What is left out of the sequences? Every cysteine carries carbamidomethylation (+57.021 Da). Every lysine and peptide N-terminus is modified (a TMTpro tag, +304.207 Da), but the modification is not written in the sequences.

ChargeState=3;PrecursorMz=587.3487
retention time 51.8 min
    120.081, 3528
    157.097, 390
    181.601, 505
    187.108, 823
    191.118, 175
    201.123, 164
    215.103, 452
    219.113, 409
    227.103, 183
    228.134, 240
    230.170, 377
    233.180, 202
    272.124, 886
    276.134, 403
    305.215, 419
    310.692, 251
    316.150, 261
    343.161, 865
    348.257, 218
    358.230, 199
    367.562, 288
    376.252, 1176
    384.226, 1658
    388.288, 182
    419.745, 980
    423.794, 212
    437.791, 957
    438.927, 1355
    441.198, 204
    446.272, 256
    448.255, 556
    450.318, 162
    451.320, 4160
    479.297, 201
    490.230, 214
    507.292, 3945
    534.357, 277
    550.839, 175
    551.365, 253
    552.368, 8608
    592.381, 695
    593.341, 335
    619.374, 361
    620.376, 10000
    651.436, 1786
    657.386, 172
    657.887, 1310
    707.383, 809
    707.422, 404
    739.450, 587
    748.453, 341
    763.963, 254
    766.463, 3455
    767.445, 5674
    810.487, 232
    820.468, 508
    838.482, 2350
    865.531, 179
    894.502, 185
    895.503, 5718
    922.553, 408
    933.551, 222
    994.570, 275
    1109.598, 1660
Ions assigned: y1 +K at 451.320, y2 +T at 552.368, y3 +V at 651.436, y4 +D at 766.463, y5 +V at 865.531, y6 +G at 922.553, b1 +A at 376.252, b2 +M at 507.292, b3 +I at 620.376, b4 +F at 767.445, b5 +A at 838.482, b6 +G at 895.503, b7 +V at 994.570, b8 +D at 1109.598, y2-H2O at 534.357, y4-H2O at 748.453, b5-H2O at 820.468, a1 at 348.257, a2 at 479.297, a3 at 592.381, a4 at 739.450, a5 at 810.487, internal GV at 157.097, internal VD-CO at 187.108, internal FA-CO at 191.118, internal VT at 201.123, internal VD at 215.103, internal FA at 219.113, internal AGV at 228.134, internal GVD at 272.124, internal FAG at 276.134, internal DVT at 316.150, internal AGVD at 343.161, imm. F at 120.081, cleaved tag at 305.215
Peptide matches:
1) AMIFAGVDVTK	confident, 99%
Modifications: only the fixed ones
Molecular formula: C68[13C]14H136N14[15N]4O21S
Calculated monoisotopic mass: 1759.0199 Da
Bonds covered: 10 of 10
Source protein: Succinate dehydrogenase [ubiquinone] flavoprotein subunit, mitochondrial (Sdha, Q8K2B3)
Location: 387-397
Taxon: Mus musculus
Measured neutral mass: 1759.024 Da
Specificity: one end was not made by the enzyme
Order taken from the database: none

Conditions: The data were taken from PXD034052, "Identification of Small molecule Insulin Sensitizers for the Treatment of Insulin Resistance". Source species: Mus musculus. The sample: multiplex: pooled TMTpro-16plex channels of mixed experimental conditions. enzyme=trypsin. The spectra come from Orbitrap Eclipse, and fragmentation was by HCD.